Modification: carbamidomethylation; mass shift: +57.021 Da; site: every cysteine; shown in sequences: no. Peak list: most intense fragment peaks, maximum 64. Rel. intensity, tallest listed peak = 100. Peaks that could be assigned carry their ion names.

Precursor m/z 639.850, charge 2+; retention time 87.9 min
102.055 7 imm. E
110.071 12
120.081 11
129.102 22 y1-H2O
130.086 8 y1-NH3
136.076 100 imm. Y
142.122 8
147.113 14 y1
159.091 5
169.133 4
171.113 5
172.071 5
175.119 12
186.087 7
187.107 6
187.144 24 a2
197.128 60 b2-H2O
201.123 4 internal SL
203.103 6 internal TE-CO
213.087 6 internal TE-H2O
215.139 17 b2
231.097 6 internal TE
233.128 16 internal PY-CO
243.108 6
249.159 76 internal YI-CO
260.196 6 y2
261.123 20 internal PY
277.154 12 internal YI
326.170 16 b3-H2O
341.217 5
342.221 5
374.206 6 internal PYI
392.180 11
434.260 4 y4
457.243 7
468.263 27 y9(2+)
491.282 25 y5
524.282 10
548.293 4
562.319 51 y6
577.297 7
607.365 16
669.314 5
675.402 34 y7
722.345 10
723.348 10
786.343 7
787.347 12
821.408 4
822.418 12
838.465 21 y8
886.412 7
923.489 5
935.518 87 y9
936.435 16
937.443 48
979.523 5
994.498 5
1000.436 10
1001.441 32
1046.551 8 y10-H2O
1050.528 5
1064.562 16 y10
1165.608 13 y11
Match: ITEPYIAGSSLK [99%]
Matched intensity: 68% | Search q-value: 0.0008 | Order not fixed by the main ion series: none

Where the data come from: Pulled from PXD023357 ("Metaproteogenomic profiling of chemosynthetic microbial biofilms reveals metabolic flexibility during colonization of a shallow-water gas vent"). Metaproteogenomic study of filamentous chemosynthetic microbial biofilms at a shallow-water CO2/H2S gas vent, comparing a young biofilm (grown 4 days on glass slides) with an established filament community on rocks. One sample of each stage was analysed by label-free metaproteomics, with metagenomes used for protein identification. Experimental condition: organism: microbial mat metagenome (Epsilon- and Gammaproteobacteria); material: filamentous microbial biofilm; setting: shallow-water marine gas vent, about 3 m depth; extract: total protein, Laemmli buffer and urea, in-gel trypsin digest; method: label-free nanoLC-MS/MS, C18, Q Exactive HF, data-dependent acquisition. enzyme=trypsin.